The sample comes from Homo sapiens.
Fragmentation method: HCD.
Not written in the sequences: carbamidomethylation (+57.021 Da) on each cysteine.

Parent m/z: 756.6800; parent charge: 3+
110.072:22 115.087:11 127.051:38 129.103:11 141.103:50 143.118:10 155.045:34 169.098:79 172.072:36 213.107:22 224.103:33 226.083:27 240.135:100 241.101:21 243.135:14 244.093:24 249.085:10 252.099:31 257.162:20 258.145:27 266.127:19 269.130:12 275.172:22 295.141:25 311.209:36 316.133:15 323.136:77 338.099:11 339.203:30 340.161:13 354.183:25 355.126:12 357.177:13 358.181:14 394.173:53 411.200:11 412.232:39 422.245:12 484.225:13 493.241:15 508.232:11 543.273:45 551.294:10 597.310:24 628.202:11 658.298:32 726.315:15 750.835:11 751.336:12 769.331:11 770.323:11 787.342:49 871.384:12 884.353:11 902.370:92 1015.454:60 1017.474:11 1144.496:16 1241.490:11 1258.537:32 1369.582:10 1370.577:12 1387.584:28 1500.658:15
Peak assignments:
275.17	y2
412.23	y3
543.27	y4
658.30	y5
787.34	y6
394.17	y6++
902.37	y7
1015.45	y8
508.23	y8++
1144.50	y9
1258.54	y10
1387.58	y11
1500.66	y12
750.84	y12++
129.10	y1-H2O
257.16	y2-H2O
258.15	y2-NH3
769.33	y6-H2O
770.32	y6-NH3
884.35	y7-H2O
1369.58	y11-H2O
240.14	internal PAA
339.20	internal PAAV
357.18	internal LEN
110.07	H immonium
751.34	y12++ M+1
1370.58	y11-H2O M+1
Sequence: (+42.01)-NPAAVCLLENELDEDMHQK (firm)
Modifications: acetylation on the N-terminus
Chemical formula: C94H150N26O35S2
Precursor error: -0.7 ppm
Explained intensity: 48%
Bond coverage: 11 of 18
Taxon: Homo sapiens
Precursor neutral mass: 2267.018 Da
Residues whose order the peaks leave open: N1-L7, Q18-K19